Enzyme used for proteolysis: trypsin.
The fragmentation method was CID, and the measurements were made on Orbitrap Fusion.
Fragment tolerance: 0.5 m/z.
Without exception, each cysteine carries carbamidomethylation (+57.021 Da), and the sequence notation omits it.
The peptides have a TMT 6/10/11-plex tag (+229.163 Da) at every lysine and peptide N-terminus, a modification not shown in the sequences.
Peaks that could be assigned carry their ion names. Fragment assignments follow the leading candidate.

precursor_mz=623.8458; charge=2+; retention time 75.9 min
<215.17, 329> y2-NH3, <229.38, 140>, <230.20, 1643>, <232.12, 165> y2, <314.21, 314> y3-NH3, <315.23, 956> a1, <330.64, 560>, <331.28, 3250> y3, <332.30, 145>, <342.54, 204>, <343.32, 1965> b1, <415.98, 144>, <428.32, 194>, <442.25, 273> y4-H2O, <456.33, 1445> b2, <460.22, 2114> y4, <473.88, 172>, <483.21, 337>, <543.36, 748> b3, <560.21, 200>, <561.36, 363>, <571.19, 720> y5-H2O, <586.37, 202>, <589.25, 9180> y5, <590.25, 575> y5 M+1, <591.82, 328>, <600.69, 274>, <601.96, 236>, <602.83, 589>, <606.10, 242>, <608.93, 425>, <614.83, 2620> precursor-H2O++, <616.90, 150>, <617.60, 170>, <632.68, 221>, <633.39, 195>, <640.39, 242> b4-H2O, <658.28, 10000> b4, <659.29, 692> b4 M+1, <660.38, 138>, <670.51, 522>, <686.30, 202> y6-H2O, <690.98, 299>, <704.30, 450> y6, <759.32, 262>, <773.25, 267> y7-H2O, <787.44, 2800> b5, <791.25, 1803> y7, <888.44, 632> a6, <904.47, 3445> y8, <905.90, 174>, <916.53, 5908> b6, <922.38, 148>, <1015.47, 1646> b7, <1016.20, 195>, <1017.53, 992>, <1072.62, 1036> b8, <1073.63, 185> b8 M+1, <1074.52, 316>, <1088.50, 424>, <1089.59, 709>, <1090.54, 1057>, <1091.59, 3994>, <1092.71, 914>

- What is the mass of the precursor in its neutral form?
  M = (m/z − 1.00728) × 2 = 1245.677 Da.

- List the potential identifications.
  LLSDEEVGR - 99%

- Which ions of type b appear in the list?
  b1, b2, b3, b4, b5, b6, b7 and b8.

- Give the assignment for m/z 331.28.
  That's y3 at m/z 331.28, in other words the last 3 residues (VGR), charge 1+.

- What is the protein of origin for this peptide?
  Proteasome subunit alpha type (PAPYR_8417, A0ABQ8UFB7), residues 218 to 226.

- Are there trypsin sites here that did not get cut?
  The peptide contains none.